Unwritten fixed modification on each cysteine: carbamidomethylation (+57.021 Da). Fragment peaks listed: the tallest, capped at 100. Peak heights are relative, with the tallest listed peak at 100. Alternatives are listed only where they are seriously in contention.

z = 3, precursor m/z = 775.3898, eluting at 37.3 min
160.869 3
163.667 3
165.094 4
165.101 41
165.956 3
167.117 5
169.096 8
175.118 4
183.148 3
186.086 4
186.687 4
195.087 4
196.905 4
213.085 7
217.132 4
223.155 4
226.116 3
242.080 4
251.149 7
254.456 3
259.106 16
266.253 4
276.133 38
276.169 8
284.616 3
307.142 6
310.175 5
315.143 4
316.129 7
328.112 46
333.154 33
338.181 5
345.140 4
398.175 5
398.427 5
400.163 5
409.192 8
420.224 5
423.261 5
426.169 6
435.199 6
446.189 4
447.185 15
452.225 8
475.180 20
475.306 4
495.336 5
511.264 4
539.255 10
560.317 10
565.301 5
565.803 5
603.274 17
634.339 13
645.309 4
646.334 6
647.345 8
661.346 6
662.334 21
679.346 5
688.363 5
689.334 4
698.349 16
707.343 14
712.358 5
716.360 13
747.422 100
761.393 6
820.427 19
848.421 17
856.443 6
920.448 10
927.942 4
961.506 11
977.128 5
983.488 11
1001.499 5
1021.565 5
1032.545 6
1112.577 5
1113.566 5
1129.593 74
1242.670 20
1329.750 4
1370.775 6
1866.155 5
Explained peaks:
y2 +YK: 310.175
y3 +L: 423.261
y4 +H: 560.317
y5 +S: 647.345
y6 +N: 761.393
y7 +S: 848.421
y8 +I: 961.506
y9 +A: 1032.545
y10 +P: 1129.593
y10^2: 565.301
y11 +L: 1242.670
y12 +K: 1370.775
b2 +FQ: 276.133
b3 +G: 333.154
y10-NH3: 1112.577
b2-NH3: 259.106
b3-H2O: 315.143
b3-NH3: 316.129
internal PDD: 328.112
internal SHL: 338.181
internal SNSH: 426.169
internal NSHL: 452.225
internal FPDD: 475.180
internal PDDFK: 603.274
internal PDDFKL: 716.360
y10^2 M+1: 565.803
Best candidate: FQGFPDDFKLPAISNSHLYK, confident
Monoisotopic mass: 2323.1637 Da
Matched intensity: 44%
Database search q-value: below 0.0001
Order taken from the database: F1-Q2, F4-F8, Y19-K20

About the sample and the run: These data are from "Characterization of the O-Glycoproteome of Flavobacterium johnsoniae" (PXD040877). The sample was sourced from Flavobacterium johnsoniae UW101. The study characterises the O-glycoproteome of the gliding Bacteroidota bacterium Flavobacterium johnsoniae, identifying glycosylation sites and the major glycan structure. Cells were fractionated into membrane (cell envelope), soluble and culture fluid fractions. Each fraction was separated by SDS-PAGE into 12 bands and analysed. The sample: strain: UW101; material: soluble fraction; extract: SDS-PAGE gel bands, trypsin digest. Digestion: trypsin. The peptides were measured on Orbitrap Fusion Lumos.